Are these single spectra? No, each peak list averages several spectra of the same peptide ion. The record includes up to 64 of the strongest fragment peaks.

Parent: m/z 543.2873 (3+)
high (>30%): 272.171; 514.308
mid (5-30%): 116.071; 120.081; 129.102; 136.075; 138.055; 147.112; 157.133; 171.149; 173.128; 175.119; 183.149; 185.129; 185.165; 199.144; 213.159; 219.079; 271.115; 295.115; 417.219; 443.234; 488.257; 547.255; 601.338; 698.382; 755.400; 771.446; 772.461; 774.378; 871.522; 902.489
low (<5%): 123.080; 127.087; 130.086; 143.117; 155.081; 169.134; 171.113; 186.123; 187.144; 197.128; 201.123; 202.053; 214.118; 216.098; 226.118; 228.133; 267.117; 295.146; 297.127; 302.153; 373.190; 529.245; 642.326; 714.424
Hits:
1. AM(ox)LNTLNVGPTLDPR (secure)
Theoretical neutral mass: 1626.8399 Da | Protein: ECA polysaccharide chain length modulation protein (wzzE, P0AG00) | Species: Escherichia coli | Stretches of unproven order: A1-M2, L3-T5, L6-N7, P10-D13
What each peak is: 155.081 = b2-CH4SO | 175.119 = y1 | 219.079 = b2 | 272.171 = y2 | 529.245 = b5-H2O | 547.255 = b5 | 642.326 = b6-H2O | 698.382 = y6 | 755.400 = y7 | 774.378 = b7

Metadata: The biological source of the sample is Escherichia coli. Tandem mass spectra were obtained by HCD.